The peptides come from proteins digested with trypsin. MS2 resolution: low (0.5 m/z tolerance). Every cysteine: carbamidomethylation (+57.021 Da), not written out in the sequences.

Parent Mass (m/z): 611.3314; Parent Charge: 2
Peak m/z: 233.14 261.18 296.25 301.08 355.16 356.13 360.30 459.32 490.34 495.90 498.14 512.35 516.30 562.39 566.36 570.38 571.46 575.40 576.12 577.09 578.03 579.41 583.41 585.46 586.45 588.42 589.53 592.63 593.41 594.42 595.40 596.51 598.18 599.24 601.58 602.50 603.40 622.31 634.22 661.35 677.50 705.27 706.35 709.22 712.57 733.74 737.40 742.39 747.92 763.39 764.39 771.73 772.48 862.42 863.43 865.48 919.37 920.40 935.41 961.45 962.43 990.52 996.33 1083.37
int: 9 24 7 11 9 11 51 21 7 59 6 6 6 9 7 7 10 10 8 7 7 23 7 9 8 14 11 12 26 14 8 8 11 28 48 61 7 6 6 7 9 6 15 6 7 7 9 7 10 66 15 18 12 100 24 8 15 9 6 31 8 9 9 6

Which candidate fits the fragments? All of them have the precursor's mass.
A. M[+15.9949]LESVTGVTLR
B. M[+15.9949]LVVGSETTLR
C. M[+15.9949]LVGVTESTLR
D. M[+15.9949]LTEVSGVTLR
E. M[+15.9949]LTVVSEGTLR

Option B. A count of matched b and y ions gives 4 for A, 10 for B, 6 for C, 3 for D and 3 for E.

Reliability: almost certain
Fragment ions: 490.34 (y4) | 706.35 (y6) | 763.39 (y7) | 862.42 (y8) | 961.45 (y9) | 261.18 (b2) | 360.30 (b3) | 459.32 (b4) | 516.30 (b5) | 498.14 (b5-H2O) | 233.14 (a2) | 602.50 (prec-H2O++) | 764.39 (y7 iso1) | 863.43 (y8 iso1) | 962.43 (y9 iso1)